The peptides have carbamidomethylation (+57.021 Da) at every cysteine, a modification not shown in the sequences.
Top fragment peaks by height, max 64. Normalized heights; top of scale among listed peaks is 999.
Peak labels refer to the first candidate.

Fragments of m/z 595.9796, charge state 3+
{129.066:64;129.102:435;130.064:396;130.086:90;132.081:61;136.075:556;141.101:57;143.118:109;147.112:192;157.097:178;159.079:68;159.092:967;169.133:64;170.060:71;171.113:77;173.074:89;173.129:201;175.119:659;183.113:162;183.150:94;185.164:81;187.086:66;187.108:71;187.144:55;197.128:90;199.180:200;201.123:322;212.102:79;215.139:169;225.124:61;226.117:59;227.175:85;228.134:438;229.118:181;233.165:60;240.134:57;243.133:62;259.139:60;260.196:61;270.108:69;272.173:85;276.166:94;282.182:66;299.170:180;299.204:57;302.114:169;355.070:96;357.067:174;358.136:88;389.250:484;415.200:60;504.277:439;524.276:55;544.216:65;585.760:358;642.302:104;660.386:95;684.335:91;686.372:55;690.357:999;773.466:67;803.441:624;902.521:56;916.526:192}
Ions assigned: 129.066 GA internal | 129.102 a2 | 143.118 AV-CO internal | 157.097 b2 | 159.092 immonium W | 171.113 AV internal | 175.119 y1 | 187.144 IT-CO internal | 197.128 IT-H2O internal | 199.180 LI-CO internal | 201.123 DI-CO internal | 215.139 IT internal | 227.175 LI internal | 228.134 b3 | 229.118 DI internal | 259.139 y2-NH3 | 276.166 y2 | 299.170 GAVA internal | 302.114 DW internal | 358.136 AGND internal | 389.250 y3 | 415.200 DWL internal | 504.277 y4 | 684.335 b8 | 690.357 y5 | 803.441 y6 | 916.526 y7
Match: VGAVAGNDWLIWDITR
Estimated confidence: 99%
Other contenders: n/a
PTMs: none | Molecular formula: C82H124N22O23 | Calculated mass: 1784.9210 Da | Precursor error: -2.2 ppm | Intensity explained: 64% | Bond coverage: 10 of 15 | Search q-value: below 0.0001 | Protein match: Nucleoporin Nup37 (NUP37, Q8NFH4) | Position in protein: 224-239 | Protein's organism: Homo sapiens | Order taken from the database: V1-G2, V4-D8

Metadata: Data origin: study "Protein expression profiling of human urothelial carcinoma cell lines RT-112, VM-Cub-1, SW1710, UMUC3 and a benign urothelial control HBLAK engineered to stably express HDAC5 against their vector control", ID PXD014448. organism=Homo sapiens. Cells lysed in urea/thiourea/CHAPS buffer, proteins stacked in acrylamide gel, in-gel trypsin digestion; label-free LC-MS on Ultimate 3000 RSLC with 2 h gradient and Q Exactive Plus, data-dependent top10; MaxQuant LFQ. Experimental condition: strain: VM-CUB-1; material: cultured cells; genotype: HDAC5 overexpression (lentiviral); health: urothelial carcinoma; medium: DMEM GlutaMAX with 10% fetal calf serum. enzyme=trypsin. Fragmentation | HCD.